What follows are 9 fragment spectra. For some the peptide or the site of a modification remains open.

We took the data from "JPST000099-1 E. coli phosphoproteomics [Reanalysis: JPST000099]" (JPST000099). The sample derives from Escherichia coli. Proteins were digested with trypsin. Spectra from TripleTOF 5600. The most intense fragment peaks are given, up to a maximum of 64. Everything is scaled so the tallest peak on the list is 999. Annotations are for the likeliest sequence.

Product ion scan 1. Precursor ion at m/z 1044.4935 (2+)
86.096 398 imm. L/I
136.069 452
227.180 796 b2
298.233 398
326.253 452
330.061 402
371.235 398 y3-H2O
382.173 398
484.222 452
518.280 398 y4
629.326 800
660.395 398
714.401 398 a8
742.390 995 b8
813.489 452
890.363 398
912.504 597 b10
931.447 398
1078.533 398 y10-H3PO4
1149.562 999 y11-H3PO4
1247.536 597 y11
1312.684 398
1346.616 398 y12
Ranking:
- IIVAC[Carbamidomethyl]GGAVATS[Phospho]TM[Oxidation]AAEEIK, probability 35%
- IIVAC[Carbamidomethyl]GGAVATST[Phospho]M[Oxidation]AAEEIK, probability 20%
The peaks do not settle the modification site.
Precursor neutral mass: 2086.972 Da

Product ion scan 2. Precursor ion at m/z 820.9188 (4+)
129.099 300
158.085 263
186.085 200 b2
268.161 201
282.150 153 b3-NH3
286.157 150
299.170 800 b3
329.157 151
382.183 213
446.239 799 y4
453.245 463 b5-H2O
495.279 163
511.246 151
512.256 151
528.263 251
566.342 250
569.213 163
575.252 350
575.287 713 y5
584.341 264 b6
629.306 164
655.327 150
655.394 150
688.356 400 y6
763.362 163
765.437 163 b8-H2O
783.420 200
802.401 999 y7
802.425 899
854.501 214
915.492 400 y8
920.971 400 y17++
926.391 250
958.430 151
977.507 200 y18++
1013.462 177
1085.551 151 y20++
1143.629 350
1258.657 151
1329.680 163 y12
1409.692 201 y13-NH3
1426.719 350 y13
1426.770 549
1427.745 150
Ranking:
- NALATIAQAQEESLGDNKPADDLLNLEGVDR, probability 90%
Cleavages seen: 13 of 30; Precursor neutral mass: 3279.646 Da; Order not fixed by the main ion series: N1-A2, A4-I6, A7-E11, E12-S13, G15-K18, A20-L23, G28-R31

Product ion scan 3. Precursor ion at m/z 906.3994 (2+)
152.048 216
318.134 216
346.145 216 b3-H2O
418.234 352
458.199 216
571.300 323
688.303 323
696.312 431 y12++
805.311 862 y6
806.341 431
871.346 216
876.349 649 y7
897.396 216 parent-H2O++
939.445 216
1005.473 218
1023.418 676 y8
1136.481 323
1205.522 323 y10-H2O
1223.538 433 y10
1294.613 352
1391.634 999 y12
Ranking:
- EAYGPASIFAGSY[Phospho]GWR, probability 90%
Cleavages seen: 5 of 15; Precursor neutral mass: 1810.784 Da; Order not fixed by the main ion series: E1-G4, P5-A6, S7-I8, G11-R16

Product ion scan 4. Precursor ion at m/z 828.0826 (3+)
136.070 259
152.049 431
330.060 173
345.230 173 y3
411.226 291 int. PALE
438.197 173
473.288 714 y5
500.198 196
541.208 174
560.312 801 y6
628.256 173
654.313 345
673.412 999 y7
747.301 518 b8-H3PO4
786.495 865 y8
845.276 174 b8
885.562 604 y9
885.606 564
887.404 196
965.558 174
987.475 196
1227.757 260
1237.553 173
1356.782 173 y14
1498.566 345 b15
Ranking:
- GFSGEDAT[Phospho]PALEGADVVLISAGVAR, probability 55%
- GFS[Phospho]GEDATPALEGADVVLISAGVAR, probability 30%
The peaks do not settle the modification site.
Precursor neutral mass: 2481.226 Da

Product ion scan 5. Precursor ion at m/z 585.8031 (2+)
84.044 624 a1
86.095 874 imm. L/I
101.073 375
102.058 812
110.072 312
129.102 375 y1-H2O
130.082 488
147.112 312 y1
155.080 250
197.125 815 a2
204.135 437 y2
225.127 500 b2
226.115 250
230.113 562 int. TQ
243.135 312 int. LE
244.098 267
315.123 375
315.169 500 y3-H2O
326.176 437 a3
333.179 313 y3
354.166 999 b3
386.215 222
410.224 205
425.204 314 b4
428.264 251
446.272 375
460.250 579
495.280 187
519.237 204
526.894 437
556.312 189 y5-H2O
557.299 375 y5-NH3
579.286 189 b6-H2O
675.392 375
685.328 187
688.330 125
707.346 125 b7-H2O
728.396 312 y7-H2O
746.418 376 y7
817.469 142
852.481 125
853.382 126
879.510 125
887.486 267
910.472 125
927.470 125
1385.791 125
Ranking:
- [Gln->pyro-Glu]-QLEAATQLEGK, probability 99%
Cleavages seen: 6 of 10; Precursor neutral mass: 1169.592 Da; Order not fixed by the main ion series: Q1-L2, A5-L8

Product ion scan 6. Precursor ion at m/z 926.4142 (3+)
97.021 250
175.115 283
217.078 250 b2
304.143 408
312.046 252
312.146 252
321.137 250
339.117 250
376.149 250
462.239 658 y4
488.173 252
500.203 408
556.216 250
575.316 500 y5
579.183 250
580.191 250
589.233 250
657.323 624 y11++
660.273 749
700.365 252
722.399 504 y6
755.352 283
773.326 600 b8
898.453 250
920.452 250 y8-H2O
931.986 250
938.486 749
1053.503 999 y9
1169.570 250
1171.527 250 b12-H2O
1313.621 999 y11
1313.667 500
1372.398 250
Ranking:
- TDADAADLITSDC[Carbamidomethyl]DPYDSEFITGER, probability 90%
Cleavages seen: 7 of 24; Precursor neutral mass: 2776.221 Da; Order not fixed by the main ion series: T1-D2, A3-L8, I9-D14, P15-Y16, D17-E19, T22-R25

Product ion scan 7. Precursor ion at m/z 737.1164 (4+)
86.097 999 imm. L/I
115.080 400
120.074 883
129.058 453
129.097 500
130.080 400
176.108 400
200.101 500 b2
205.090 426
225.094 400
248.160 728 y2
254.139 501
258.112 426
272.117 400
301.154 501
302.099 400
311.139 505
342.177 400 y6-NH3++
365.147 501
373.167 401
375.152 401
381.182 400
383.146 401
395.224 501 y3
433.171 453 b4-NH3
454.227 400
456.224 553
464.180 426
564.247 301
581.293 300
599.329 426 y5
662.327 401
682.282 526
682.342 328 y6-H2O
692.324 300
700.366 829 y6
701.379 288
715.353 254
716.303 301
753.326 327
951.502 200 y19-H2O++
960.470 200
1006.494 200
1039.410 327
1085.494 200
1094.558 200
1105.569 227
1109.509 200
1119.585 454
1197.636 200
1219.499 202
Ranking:
- AQYSIAGM[Oxidation]TSGVVVGTDHAAEAITGFFTK, probability 60%
Precursor neutral mass: 2944.436 Da

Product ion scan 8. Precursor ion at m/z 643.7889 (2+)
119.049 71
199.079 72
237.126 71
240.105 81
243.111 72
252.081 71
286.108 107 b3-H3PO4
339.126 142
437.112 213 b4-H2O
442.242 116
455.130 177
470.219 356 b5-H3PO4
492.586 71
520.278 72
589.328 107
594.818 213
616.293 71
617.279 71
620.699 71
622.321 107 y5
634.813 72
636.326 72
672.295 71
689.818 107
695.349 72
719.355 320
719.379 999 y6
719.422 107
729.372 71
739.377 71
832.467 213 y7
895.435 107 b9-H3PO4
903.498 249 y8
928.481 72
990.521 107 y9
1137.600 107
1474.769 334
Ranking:
- S[Phospho]ESAIPAEQFK, probability 98%
Cleavages seen: 5 of 10; Precursor neutral mass: 1285.563 Da; Order not fixed by the main ion series: S1-E2, A7-K11

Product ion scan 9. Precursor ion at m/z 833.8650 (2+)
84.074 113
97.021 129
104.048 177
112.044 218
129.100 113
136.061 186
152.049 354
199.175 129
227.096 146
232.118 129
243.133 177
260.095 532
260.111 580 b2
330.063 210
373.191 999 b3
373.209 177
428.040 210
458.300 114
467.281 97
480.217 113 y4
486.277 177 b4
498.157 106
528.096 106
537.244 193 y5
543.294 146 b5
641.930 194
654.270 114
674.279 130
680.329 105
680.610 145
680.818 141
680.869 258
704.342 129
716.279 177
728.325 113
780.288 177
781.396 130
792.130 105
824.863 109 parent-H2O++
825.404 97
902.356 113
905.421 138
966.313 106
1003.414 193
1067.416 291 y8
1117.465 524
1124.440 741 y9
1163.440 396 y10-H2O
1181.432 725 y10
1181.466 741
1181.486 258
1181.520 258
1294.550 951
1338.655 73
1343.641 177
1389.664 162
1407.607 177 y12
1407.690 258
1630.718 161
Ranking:
- MQLIGGTWY[Phospho]GGEM[Oxidation]K, probability 70%
- MQLIGGT[Phospho]WYGGEM[Oxidation]K, probability 15%
The peaks do not settle the modification site.
Precursor neutral mass: 1665.715 Da